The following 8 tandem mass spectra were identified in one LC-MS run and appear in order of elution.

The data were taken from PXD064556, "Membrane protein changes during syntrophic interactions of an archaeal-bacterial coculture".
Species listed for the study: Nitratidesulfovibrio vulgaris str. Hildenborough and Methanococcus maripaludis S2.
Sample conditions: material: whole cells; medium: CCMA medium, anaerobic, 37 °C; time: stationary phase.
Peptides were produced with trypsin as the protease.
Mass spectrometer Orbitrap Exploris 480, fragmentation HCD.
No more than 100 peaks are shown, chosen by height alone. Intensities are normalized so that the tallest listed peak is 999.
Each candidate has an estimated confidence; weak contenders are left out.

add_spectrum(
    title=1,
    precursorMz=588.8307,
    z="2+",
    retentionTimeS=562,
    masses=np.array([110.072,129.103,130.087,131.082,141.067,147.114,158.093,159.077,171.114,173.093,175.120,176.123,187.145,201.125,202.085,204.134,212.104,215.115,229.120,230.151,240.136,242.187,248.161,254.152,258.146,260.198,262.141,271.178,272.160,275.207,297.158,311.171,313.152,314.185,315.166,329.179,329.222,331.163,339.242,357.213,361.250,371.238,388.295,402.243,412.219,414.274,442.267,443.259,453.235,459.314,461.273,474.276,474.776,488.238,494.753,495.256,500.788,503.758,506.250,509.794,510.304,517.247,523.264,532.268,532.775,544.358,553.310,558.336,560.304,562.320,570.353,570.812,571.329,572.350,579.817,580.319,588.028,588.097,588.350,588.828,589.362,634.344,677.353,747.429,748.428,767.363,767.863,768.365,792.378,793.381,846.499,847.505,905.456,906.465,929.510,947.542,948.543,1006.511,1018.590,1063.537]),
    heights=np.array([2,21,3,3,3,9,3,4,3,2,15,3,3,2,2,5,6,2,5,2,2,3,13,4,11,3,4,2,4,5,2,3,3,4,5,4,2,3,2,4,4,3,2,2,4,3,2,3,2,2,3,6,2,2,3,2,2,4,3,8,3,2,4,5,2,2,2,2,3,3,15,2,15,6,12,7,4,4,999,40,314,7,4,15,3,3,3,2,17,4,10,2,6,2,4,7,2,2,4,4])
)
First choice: GTATVIKEETK (0.99)
Modified residues: none; Share of listed intensity explained: 10%; Taxon: Methanococcus maripaludis
Ion assignments:
129.10 → y1-H2O+
130.09 → y1-NH3+
131.08 → a2+
141.07 → b2-H2O+
147.11 → y1+
159.08 → b2+
212.10 → b3-H2O+
230.15 → y2-H2O+
248.16 → y2+
313.15 → b4-H2O+
331.16 → b4+
412.22 → b5-H2O+
474.28 → y8++
474.78 → y8++ iso1
488.24 → y4-H2O+
500.79 → y9-H2O++
506.25 → y4+
509.79 → y9++
588.83 → parent++
634.34 → y5+
747.43 → y6+
748.43 → y6+ iso1
846.50 → y7+
847.51 → y7+ iso1
947.54 → y8+
948.54 → y8+ iso1
1018.59 → y9+
Likely interfering peptide: LGTIDDTKEGK [z=2] - b2+ 171.11, y2+ 204.13, b3+ 272.16, y4+ 461.27, y5+ 562.32, y6+ 677.35, y7+ 792.38, y9+ 1006.51, y10+ 1063.54

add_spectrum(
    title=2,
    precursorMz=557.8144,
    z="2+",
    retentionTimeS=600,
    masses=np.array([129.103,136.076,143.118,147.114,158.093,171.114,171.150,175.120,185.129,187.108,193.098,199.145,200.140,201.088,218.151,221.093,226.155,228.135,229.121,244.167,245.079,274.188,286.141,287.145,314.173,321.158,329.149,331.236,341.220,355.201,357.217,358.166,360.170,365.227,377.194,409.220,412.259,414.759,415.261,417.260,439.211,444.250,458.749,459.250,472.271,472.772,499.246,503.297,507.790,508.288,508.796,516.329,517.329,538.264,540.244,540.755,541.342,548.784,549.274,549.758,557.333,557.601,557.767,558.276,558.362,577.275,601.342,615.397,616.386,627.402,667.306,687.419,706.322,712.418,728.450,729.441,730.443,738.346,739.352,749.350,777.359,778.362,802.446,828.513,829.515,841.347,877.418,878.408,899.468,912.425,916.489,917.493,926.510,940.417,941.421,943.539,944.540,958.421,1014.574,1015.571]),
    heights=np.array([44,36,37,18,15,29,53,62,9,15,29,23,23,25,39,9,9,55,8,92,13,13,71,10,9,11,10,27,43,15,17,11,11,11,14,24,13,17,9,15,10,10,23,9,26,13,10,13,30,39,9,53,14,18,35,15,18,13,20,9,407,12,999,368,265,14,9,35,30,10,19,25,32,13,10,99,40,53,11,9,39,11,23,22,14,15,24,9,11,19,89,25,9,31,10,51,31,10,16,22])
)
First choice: VVNDALEAKR (0.90)
Modified residues: none; Share of listed intensity explained: 11%; Taxon: Nitratidesulfovibrio vulgaris
Ion assignments:
158.09 → y1-NH3+
171.15 → a2+
175.12 → y1+
199.15 → b2+
314.17 → int ALE
329.15 → int VND
458.75 → y8++
459.25 → y8++ iso1
503.30 → y4+
508.29 → y9++
616.39 → y5+
687.42 → y6+
802.45 → y7+
899.47 → y8-NH3+
916.49 → y8+
917.49 → y8+ iso1
1015.57 → y9+
Likely interfering peptide: VADVNVVNRK [z=2] - y1+ 147.11, b2+ 171.11, b3+ 286.14, y3+ 417.26, y4+ 516.33, y5+ 615.40, y6+ 729.44, y7+ 828.51, y8+ 943.54, y9+ 1014.57

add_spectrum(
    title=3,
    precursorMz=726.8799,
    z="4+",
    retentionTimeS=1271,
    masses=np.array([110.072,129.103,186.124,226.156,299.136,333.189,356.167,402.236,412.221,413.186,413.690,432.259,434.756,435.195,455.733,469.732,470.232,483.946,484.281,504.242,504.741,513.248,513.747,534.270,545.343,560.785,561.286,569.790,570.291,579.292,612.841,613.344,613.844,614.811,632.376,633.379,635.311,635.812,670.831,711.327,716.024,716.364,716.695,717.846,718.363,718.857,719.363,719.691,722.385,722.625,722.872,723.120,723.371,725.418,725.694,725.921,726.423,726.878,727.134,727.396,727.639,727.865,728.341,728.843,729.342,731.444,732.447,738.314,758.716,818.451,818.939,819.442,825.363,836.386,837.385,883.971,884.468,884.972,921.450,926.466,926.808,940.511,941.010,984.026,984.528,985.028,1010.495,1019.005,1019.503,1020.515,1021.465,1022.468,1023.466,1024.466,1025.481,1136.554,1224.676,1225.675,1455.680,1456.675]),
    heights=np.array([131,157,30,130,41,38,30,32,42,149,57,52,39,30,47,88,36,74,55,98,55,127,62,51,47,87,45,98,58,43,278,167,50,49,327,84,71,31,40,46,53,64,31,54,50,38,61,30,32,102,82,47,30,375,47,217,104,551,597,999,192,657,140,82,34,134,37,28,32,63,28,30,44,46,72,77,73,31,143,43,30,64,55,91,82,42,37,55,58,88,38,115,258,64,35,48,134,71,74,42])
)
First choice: KGEAMGHNLSLMADPKPTASHVSLVGTR (0.99)
Modified residues: none; Share of listed intensity explained: 52%; Taxon: Nitratidesulfovibrio vulgaris
Ion assignments:
110.07 → imm. H
186.12 → b2+
226.16 → int PK
333.19 → y3+
356.17 → b7++
412.22 → int ADPK
413.19 → b8++
413.69 → b8++ iso1
432.26 → y4+
434.76 → y8++
469.73 → b9++
470.23 → b9++ iso1
483.95 → y14+++
484.28 → y14+++ iso1
504.24 → b10-H2O++
504.74 → b10-H2O++ iso1
513.25 → b10++
513.75 → b10++ iso1
545.34 → y5+
560.79 → b11-H2O++
561.29 → b11-H2O++ iso1
569.79 → b11++
570.29 → b11++ iso1
612.84 → y12++
613.34 → y12++ iso1
613.84 → y12++ iso2
632.38 → y6+
633.38 → y6+ iso1
635.31 → b12++
635.81 → b12++ iso1
670.83 → b13++
711.33 → b7+
722.63 → parent-NH3++++
722.87 → parent-NH3++++ iso1
723.12 → parent-NH3++++ iso2
723.37 → parent-NH3++++ iso3
726.88 → parent++++
727.13 → parent++++ iso1
731.44 → y7+
732.45 → y7+ iso1
818.45 → y16++
883.97 → y17++
884.47 → y17++ iso1
884.97 → y17++ iso2
940.51 → y18++
941.01 → y18++ iso1
984.03 → y19++
984.53 → y19++ iso1
985.03 → y19++ iso2
1010.50 → b20-NH3++
1019.01 → b20++
1019.50 → b20++ iso1
1224.68 → y12+
1225.68 → y12+ iso1
1455.68 → b14+
1456.68 → b14+ iso1

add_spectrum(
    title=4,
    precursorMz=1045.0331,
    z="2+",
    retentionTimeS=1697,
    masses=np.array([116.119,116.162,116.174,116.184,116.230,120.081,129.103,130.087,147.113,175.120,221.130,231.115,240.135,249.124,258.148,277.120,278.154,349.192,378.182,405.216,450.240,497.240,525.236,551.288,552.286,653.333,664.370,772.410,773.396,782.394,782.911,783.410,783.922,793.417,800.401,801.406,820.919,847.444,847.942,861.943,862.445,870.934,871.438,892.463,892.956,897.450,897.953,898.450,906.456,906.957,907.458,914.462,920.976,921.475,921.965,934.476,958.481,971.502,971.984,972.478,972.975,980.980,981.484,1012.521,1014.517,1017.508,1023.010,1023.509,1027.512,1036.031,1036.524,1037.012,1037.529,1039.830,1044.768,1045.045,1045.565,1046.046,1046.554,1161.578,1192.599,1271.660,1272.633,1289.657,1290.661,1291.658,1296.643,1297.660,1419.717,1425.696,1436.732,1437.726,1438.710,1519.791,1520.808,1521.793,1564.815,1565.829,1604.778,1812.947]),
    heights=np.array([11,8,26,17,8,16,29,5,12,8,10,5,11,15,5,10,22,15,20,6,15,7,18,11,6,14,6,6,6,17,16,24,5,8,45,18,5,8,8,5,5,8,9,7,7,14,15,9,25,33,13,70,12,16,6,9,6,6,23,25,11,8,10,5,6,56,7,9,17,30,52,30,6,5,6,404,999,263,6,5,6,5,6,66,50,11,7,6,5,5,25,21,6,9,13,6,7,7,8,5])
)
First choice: FTFEKFPGARDELTTAMK (0.99)
Modified residues: none; Share of listed intensity explained: 31%; Taxon: Nitratidesulfovibrio vulgaris
Ion assignments:
120.08 → imm. F
129.10 → y1-H2O+
130.09 → y1-NH3+
147.11 → y1+
221.13 → a2+
231.12 → b2-H2O+
240.14 → int EK-H2O
249.12 → b2+
258.15 → int EK
277.12 → int FE
278.15 → y2+
349.19 → y3+
378.18 → b3-H2O+
405.22 → int FEK
450.24 → y4+
497.24 → a4+
525.24 → b4+
551.29 → y5+
552.29 → int FEKF
653.33 → b5+
664.37 → y6+
772.41 → a6+
782.39 → b6-H2O+
782.91 → y14++
783.41 → y14++ iso1
793.42 → y7+
800.40 → b6+
801.41 → b6+ iso1
847.44 → y15++
847.94 → y15++ iso1
861.94 → b15-H2O++
862.45 → b15-H2O++ iso1
870.93 → b15++
871.44 → b15++ iso1
897.45 → b7+
898.45 → b7+ iso1
906.46 → b16++
906.96 → b16++ iso1
907.46 → b16++ iso2
920.98 → y16++
921.48 → y16++ iso1
971.50 → y17++
971.98 → b17++
972.48 → b17++ iso1
972.98 → b17++ iso2
1036.03 → parent-H2O++
1036.52 → parent-NH3++
1192.60 → y11+
1271.66 → y12-H2O+
1272.63 → y12-NH3+
1289.66 → y12+
1290.66 → y12+ iso1
1291.66 → y12+ iso2
1296.64 → b11+
1419.72 → y13-NH3+
1425.70 → b12+
1436.73 → y13+
1437.73 → y13+ iso1
1564.82 → y14+
1565.83 → y14+ iso1

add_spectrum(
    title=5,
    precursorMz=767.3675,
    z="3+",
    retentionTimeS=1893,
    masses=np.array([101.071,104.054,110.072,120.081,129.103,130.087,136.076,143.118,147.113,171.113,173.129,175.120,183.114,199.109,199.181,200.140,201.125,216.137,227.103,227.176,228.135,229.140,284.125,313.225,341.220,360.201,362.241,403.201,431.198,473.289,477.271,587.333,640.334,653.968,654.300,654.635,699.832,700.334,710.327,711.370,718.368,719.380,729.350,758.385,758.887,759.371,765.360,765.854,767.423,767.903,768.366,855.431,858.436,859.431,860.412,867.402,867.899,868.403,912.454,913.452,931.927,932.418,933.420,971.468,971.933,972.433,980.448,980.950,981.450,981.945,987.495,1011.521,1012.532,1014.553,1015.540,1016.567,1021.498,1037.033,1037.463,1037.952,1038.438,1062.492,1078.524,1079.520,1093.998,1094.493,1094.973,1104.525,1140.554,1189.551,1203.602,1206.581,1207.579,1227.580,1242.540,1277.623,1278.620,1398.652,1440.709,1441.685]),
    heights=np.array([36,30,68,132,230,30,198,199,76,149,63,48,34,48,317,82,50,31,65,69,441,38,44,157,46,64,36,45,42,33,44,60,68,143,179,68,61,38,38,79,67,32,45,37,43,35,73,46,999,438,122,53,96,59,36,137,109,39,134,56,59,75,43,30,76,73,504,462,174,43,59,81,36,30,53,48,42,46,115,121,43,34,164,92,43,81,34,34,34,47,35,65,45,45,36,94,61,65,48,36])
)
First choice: AVGLPEGFMGNSEVGHMNIGAGR (0.90)
Modified residues: none; Share of listed intensity explained: 43%; Taxon: Nitratidesulfovibrio vulgaris
Ion assignments:
104.05 → imm. M
110.07 → imm. H
120.08 → imm. F
143.12 → a2+
171.11 → b2+
175.12 → y1+
199.11 → int PE-CO
200.14 → a3+
227.10 → int PE
228.14 → b3+
229.14 → b3+ iso1
284.13 → int PEG
313.23 → a4+
341.22 → b4+
360.20 → y4+
431.20 → int PEGF
473.29 → y5+
587.33 → y6+
699.83 → y14++
700.33 → y14++ iso1
718.37 → y7+
765.36 → y15++
855.43 → y8+
867.40 → y17++
867.90 → y17++ iso1
868.40 → y17++ iso2
912.45 → y9+
913.45 → y9+ iso1
931.93 → y18++
971.93 → y19-NH3++
972.43 → y19-NH3++ iso1
980.45 → y19++
980.95 → y19++ iso1
981.45 → y19++ iso2
981.95 → y19++ iso3
1011.52 → y10+
1012.53 → y10+ iso1
1140.55 → y11+
1227.58 → y12+
1398.65 → y14+

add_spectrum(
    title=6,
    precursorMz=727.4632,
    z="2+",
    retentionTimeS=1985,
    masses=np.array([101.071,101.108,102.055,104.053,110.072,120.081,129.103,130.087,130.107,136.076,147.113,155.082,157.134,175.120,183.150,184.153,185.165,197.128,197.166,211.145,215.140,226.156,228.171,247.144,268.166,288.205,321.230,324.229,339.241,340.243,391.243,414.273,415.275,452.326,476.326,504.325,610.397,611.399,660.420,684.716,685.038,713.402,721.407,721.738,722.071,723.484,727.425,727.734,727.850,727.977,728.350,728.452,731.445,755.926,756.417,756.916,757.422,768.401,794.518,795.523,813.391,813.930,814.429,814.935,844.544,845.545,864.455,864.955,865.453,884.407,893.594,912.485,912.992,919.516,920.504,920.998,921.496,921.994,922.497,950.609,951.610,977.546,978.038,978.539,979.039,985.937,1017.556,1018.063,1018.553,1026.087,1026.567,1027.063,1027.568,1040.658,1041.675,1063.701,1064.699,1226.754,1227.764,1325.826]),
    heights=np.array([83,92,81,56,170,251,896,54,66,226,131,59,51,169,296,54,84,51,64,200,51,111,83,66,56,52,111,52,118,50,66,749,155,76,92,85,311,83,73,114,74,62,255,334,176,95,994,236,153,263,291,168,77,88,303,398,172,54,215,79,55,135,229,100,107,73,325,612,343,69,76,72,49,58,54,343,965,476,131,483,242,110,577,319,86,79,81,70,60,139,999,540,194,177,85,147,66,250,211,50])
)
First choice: KVYLGVALPVPGLK (0.99)
Modified residues: none; Share of listed intensity explained: 30%; Taxon: Nitratidesulfovibrio vulgaris
Ion assignments:
101.11 → a1+
129.10 → y1-H2O+
130.09 → y1-NH3+
130.11 → y1-H2O+ iso1
136.08 → imm. Y
147.11 → y1+
211.15 → b2-NH3+
228.17 → b2+
268.17 → int PGL
391.24 → b3+
414.27 → y4+
415.28 → y4+ iso1
476.33 → a4+
504.33 → b4+
610.40 → y6+
611.40 → y6+ iso1
660.42 → b6+
723.48 → y7+
731.45 → b7+
794.52 → y8+
795.52 → y8+ iso1
844.54 → b8+
845.55 → b8+ iso1
893.59 → y9+
950.61 → y10+
951.61 → y10+ iso1
1040.66 → b10+
1063.70 → y11+
1064.70 → y11+ iso1
1226.75 → y12+
1227.76 → y12+ iso1
1325.83 → y13+

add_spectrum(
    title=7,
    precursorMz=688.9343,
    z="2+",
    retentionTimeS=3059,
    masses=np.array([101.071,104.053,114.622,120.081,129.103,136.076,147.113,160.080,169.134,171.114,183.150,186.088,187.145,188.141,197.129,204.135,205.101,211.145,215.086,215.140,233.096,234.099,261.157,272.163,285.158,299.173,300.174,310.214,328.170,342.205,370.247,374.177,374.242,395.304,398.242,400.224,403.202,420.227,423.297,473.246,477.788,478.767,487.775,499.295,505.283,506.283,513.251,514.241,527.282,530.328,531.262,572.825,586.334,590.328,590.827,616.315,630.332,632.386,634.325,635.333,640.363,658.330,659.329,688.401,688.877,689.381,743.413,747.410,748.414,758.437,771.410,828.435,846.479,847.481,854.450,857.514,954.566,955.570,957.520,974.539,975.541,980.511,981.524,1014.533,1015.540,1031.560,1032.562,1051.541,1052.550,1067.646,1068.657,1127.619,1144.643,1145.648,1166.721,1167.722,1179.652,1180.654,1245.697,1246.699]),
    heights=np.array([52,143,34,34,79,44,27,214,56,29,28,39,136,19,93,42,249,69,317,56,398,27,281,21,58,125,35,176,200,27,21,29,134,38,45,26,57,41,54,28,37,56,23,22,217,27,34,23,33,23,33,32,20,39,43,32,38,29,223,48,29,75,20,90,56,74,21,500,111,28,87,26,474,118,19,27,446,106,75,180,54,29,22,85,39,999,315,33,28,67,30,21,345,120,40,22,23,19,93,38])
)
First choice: LPVLPVLDLIER (0.90)
Modified residues: none; Share of listed intensity explained: 13%; Taxon: Nitratidesulfovibrio vulgaris
Ion assignments:
183.15 → a2+
211.15 → b2+
310.21 → b3+
395.30 → a4+
400.22 → y3-NH3+
423.30 → b4+
477.79 → y8++
530.33 → y4+
632.39 → y11++
758.44 → y6+
857.51 → y7+
954.57 → y8+
955.57 → y8+ iso1
1067.65 → y9+
1068.66 → y9+ iso1
1166.72 → y10+
1167.72 → y10+ iso1
Likely interfering peptide: MTIGQVLEMIGGK [z=2] - y1+ 147.11, y2+ 204.14, b2+ 233.10, y3+ 261.16, y4+ 374.24, b4+ 403.20, y5+ 505.28, b5+ 531.26, b6+ 630.33, y6+ 634.33, b7+ 743.41, y7+ 747.41, y8+ 846.48, y9+ 974.54, y10+ 1031.56, y11+ 1144.64, y12+ 1245.70

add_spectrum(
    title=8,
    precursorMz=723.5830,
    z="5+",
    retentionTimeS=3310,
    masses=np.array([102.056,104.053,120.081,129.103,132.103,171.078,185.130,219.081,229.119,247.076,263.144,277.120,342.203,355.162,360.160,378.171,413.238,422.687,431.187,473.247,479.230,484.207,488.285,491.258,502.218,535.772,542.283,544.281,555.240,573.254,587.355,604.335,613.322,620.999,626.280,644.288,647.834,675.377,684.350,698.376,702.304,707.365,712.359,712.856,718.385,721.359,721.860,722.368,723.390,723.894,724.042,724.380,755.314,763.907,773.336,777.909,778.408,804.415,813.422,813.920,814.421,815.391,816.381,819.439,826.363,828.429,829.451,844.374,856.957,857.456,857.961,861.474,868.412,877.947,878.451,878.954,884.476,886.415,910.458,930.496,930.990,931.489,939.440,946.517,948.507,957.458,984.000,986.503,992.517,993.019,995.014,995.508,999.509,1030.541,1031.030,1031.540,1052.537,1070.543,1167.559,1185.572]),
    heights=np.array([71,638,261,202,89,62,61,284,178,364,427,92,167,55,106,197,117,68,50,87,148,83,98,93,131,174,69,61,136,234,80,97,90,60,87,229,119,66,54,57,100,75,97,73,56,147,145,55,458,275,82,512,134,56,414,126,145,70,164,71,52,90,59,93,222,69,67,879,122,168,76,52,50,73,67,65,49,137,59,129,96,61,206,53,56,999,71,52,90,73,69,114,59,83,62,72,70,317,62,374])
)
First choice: KVADGDLGAHVSGSFIAEFGELKHSLETMVEALR (0.90)
Modified residues: none; Share of listed intensity explained: 27%; Taxon: Nitratidesulfovibrio vulgaris
Ion assignments:
102.06 → imm. E
104.05 → imm. M
120.08 → imm. F
360.16 → int MVE
488.29 → y4+
587.36 → y5+
647.83 → b14++
698.38 → y12-H2O++
712.36 → b15-H2O++
712.86 → b15-H2O++ iso1
718.39 → y6+
721.36 → b15++
721.86 → b15++ iso1
722.37 → b15++ iso2
777.91 → b16++
778.41 → b16++ iso1
804.42 → b17-H2O++
813.42 → b17++
813.92 → b17++ iso1
814.42 → b17++ iso2
819.44 → y7+
856.96 → y15++
857.46 → y15++ iso1
857.96 → y15++ iso2
877.95 → b18++
878.45 → b18++ iso1
878.95 → b18++ iso2
930.50 → y16++
930.99 → y16++ iso1
931.49 → y16++ iso2
986.50 → y17-NH3++
995.01 → y17++
995.51 → y17++ iso1
1030.54 → y18++
Likely interfering peptide: AATEEAAEALIDML [z=2] - y1+ 132.10, y2+ 263.14, y3+ 378.17, y4+ 491.26, b5+ 502.22, b6+ 573.25, b7+ 644.29, y6+ 675.38, b8+ 773.34, b9+ 844.37, b10+ 957.46, b11+ 1070.54, b12+ 1185.57